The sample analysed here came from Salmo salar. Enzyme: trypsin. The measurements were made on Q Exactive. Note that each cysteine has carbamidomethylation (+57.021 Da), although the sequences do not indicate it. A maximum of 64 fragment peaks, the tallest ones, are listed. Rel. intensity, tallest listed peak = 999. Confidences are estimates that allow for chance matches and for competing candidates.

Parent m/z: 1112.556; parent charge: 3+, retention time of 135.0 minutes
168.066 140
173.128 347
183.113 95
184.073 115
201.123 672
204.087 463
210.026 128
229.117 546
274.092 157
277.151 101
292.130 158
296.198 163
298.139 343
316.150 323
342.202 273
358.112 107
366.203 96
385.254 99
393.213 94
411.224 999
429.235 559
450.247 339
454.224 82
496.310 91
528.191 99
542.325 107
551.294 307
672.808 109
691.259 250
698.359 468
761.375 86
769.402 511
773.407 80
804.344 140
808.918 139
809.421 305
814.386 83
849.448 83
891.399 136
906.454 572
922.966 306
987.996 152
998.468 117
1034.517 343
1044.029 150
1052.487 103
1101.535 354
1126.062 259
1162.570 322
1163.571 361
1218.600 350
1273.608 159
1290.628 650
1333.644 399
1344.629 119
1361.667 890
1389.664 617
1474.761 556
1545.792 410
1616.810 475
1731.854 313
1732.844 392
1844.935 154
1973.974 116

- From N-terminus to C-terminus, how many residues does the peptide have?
  Its length is 30 residues.

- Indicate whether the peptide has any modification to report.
  No modifications to list.

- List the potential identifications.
  LDLSLQTEADYLELDAALAQQQHAFTGFAR - secure

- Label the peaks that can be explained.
  450.247: y4
551.294: y5
698.359: y6
769.402: y7
906.454: y8
1034.517: y9
1162.570: y10
1290.628: y11
1361.667: y12
1474.761: y13
1545.792: y14
773.407: y14^2
1616.810: y15
808.918: y15^2
1731.854: y16
1844.935: y17
922.966: y17^2
1973.974: y18
1044.029: y19^2
1218.600: y22^2
1333.644: y24^2
229.117: b2
342.202: b3
429.235: b4
542.325: b5
1273.608: y11-NH3
1344.629: y12-NH3
411.224: b4-H2O
201.123: a2
298.139: internal-DLS-H2O
316.150: internal-DLS
1163.571: y10+i
1732.844: y16+i

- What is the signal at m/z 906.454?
  m/z: 906.454 | Ion: y8 | Description: the last 8 residues (HAFTGFAR), charge 1+

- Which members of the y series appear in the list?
  y4, y5, y6, y7, y8, y9, y10, y11, y12, y13, y14, y15, y16, y17, y18, y19, y22 and y24.

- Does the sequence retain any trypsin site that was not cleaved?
  None.

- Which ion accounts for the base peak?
  Peak at m/z 411.224, assigned b4-H2O: the first 4 residues (LDLS), charge 1+ after loss of water.